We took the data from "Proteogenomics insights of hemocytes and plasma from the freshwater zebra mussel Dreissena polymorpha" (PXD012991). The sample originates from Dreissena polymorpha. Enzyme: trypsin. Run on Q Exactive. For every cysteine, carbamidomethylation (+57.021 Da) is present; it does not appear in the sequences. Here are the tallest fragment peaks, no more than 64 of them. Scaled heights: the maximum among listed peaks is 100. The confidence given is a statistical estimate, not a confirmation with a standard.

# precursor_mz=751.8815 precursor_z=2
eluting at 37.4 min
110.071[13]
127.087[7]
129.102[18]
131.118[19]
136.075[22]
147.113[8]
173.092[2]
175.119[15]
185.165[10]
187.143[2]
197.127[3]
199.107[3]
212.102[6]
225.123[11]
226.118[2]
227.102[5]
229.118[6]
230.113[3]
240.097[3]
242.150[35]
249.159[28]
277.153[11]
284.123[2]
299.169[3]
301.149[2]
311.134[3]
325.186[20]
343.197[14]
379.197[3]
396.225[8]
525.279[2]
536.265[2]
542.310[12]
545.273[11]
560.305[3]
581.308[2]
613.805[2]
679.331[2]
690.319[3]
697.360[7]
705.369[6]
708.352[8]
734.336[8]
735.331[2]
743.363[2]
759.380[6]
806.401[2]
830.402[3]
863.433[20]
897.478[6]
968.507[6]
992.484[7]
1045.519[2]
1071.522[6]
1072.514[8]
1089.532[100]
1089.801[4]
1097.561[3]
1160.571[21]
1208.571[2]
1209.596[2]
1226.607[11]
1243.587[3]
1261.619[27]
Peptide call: LQTAPEGTYPNGVR
Probability correct: 99%
PTMs: none | Theoretical neutral mass: 1501.7525 Da | Matched intensity: 64% | Cleavages seen: 9 of 13 | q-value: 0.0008 | Taxon: Dreissena polymorpha | Observed mass: 1501.748 Da
Fragment matches:
136.08,imm(Y)
173.09,int. TA
175.12,y1
199.11,int. PE-CO
212.10,int. PN
225.12,b2-NH3
227.10,int. PE
230.11,int. QT
242.15,b2
284.12,int. PEG
301.15,int. QTA
325.19,b3-H2O
343.20,b3
396.23,b4-H2O
525.28,y5-NH3
536.27,y10-H2O++
542.31,y5
545.27,y10++
679.33,b7-H2O
697.36,b7
705.37,y6
743.36,precursor-NH3++
806.40,y7
863.43,y8
992.48,y9
1071.52,y10-H2O
1072.51,y10-NH3
1089.53,y10
1160.57,y11
1243.59,y12-H2O
1261.62,y12